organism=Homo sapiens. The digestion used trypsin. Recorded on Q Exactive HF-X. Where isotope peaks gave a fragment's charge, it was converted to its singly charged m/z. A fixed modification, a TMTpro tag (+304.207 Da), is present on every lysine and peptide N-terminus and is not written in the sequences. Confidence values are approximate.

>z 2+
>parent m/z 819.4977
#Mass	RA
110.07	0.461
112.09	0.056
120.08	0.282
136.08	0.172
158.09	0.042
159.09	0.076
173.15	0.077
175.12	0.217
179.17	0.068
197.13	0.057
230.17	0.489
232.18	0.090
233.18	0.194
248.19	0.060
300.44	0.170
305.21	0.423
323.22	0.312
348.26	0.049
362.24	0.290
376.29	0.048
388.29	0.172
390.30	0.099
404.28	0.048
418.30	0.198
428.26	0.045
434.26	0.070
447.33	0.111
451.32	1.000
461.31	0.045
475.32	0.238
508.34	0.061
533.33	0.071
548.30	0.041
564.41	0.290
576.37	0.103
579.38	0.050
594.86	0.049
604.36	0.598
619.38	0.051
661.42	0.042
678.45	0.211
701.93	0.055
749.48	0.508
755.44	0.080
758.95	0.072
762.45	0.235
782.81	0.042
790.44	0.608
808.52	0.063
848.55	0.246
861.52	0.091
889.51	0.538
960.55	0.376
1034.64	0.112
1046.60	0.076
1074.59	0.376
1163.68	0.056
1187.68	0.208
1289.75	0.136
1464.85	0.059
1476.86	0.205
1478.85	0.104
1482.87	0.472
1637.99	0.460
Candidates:
1. GLEWVANIK (0.99)
Modified residues: only the fixed ones
Elemental formula: C64[13C]14H126N14[15N]4O19
Monoisotopic mass: 1636.9798 Da
Intensity explained: 59%
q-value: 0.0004
Source protein: Immunoglobulin heavy variable 3-7 (IGHV3-7, P01780)
Protein positions: 63-71
Order not fixed by the main ion series: none
Peaks accounted for: 159.09 -> imm W; 305.21 -> whole tag; 362.24 -> b1; 447.33 -> a2; 451.32 -> y1; 475.32 -> b2; 564.41 -> y2; 576.37 -> a3; 604.36 -> b3; 661.42 -> y3-NH3; 678.45 -> y3; 749.48 -> y4; 762.45 -> a4; 790.44 -> b4; 848.55 -> y5; 861.52 -> a5; 889.51 -> b5; 960.55 -> b6; 1034.64 -> y6; 1046.60 -> a7; 1074.59 -> b7; 1163.68 -> y7; 1187.68 -> b8; 1637.99 -> precursor